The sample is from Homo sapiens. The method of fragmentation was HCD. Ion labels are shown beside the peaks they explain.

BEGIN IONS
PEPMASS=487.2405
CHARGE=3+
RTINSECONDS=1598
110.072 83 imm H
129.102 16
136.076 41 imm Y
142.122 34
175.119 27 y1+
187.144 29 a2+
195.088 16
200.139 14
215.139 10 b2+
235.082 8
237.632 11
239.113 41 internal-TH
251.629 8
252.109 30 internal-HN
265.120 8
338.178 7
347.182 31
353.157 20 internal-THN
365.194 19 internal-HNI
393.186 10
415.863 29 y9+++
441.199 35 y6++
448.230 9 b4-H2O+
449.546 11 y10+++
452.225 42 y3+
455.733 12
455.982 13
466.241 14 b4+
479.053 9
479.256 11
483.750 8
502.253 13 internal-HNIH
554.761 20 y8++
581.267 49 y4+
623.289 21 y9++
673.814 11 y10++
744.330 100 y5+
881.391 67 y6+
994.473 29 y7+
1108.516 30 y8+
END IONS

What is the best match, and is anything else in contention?
ITHNIHYENYR, almost certain, 99%